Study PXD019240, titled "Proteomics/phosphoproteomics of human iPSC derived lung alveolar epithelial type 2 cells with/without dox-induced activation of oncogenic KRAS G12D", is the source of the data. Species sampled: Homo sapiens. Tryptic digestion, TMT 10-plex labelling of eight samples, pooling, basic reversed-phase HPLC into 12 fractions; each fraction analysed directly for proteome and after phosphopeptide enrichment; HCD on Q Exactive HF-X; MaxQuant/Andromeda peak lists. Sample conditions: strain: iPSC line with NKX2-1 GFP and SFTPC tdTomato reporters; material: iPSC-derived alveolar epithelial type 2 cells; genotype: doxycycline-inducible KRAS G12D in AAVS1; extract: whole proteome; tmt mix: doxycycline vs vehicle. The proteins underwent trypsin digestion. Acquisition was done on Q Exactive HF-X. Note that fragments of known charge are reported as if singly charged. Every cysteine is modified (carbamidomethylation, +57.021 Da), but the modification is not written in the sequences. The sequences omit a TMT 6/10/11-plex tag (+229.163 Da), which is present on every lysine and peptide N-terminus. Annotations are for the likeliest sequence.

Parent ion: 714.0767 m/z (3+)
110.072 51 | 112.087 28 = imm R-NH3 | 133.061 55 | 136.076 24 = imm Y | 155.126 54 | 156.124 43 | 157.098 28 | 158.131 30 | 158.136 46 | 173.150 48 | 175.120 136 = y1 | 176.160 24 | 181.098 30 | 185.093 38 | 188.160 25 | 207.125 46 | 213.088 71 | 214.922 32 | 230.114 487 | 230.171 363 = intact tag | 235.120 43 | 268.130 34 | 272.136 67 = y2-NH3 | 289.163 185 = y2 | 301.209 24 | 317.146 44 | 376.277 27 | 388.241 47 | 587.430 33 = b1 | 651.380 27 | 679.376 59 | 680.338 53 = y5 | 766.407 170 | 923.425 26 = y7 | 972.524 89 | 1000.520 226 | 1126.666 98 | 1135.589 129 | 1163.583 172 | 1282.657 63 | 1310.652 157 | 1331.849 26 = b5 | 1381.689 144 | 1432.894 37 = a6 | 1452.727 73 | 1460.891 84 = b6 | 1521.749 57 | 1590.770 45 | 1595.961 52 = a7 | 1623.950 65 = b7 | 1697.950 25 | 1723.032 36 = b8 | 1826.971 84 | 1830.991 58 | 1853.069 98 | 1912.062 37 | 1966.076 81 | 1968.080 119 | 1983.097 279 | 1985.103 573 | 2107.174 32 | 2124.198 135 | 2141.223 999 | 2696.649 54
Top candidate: KCLKNEYVENR
Reliability: good, 90%
Other contenders: -
Monoisotopic mass: 2139.2079 Da
Precursor neutral mass: 2139.208 Da
Residues the ladder does not order: C2-K4